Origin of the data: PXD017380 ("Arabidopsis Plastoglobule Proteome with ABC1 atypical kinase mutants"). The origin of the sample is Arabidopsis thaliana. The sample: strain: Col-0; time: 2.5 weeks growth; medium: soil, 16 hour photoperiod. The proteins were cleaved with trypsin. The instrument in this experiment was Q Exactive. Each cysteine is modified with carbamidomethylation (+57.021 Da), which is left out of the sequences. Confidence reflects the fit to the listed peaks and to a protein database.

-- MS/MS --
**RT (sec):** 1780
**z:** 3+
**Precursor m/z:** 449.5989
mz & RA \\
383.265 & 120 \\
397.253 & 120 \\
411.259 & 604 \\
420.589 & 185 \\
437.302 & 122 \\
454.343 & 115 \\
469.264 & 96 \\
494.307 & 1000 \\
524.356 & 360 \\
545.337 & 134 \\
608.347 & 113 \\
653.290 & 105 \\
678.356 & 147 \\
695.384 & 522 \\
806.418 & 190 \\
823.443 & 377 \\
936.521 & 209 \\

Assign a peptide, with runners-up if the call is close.
SPLLLQSNPIHK
How sure: 99%

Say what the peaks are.
397.25 y3, 494.31 y4, 608.35 y5, 695.38 y6, 823.44 y7, 936.52 y8, 420.59 y11^3, 411.26 b4, 678.36 y6-17, 806.42 y7-17, 383.27 a4